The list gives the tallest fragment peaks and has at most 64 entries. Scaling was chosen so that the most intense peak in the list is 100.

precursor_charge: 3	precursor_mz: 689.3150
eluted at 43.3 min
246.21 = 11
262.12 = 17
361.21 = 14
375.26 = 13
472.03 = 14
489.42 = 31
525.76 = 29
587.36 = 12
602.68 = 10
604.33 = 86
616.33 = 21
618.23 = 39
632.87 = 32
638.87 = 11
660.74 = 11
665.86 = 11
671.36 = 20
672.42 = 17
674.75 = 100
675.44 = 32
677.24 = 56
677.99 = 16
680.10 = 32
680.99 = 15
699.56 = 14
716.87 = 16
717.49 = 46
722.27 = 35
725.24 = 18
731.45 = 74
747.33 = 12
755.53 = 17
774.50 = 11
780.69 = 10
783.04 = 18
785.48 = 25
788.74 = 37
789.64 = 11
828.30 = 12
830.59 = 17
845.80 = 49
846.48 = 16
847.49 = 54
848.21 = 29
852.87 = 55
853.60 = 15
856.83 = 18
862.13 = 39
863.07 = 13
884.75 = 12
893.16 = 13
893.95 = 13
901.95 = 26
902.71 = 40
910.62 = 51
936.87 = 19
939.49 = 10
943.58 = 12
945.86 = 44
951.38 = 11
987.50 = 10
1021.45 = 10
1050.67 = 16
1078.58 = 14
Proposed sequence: no peptide assigned

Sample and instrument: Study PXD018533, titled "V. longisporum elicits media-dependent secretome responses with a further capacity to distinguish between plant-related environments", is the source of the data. The sample material stems from Verticillium longisporum. Sample conditions: strain: Vl43; material: culture supernatant (exoproteome); medium: simulated xylem medium; time: 4 days in test medium after 4 days pre-culture. Digestion protease: trypsin. Recorded with CID fragmentation (instrument: LTQ Orbitrap Velos). The fragment scans are low resolution (about ±0.5 m/z).